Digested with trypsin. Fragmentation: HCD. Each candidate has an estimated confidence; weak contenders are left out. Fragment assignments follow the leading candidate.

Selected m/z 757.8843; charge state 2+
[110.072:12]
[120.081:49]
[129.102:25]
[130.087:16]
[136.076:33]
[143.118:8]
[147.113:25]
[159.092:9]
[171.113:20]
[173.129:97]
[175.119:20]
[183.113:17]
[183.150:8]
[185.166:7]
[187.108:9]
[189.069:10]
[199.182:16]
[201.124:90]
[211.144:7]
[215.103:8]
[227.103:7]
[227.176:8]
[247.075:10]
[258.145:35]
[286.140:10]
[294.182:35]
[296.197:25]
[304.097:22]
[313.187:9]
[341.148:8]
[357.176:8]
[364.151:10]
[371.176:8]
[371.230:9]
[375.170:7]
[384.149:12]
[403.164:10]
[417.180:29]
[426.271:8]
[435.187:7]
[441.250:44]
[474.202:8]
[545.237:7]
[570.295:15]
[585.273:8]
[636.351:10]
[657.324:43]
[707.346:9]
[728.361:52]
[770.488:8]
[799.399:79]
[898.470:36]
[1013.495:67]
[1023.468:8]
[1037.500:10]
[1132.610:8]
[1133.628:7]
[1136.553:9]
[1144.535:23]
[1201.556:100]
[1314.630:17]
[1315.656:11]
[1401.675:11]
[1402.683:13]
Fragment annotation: 147.11 -> y1 +K; 294.18 -> y2 +F; 441.25 -> y3 +F; 570.30 -> y4 +E; 657.32 -> y5 +S; 728.36 -> y6 +A; 799.40 -> y7 +A; 898.47 -> y8 +V; 1013.50 -> y9 +D; 1144.54 -> y10 +M; 1201.56 -> y11 +G; 1314.63 -> y12 +I; 1401.68 -> y13 +S; 201.12 -> b2 +IS; 371.23 -> b4 +IG; 129.10 -> y1-18; 130.09 -> y1-17; 183.11 -> b2-18; 296.20 -> b3-18; 173.13 -> a2; 143.12 -> int(IG-28); 171.11 -> int(IG); 187.11 -> int(DV-28); 189.07 -> int(GM); 215.10 -> int(DV); 247.08 -> int(MD); 258.15 -> int(SIG); 286.14 -> int(DVA); 304.10 -> int(GMD); 357.18 -> int(DVAA); 364.15 -> int(SEF); 403.16 -> int(GMDV); 417.18 -> int(IGMD); 435.19 -> int(ASEF); 120.08 -> imm F; 1402.68 -> y13 iso1
Leading candidate: ISIGMDVAASEFFK (almost certain)
Formula: C69H107N15O21S; Theoretical neutral mass: 1513.7487 Da; Precursor error: +3.5 ppm; Share of listed intensity explained: 79%; Backbone bonds with an ion: 13 of 13; Residues the ladder does not order: none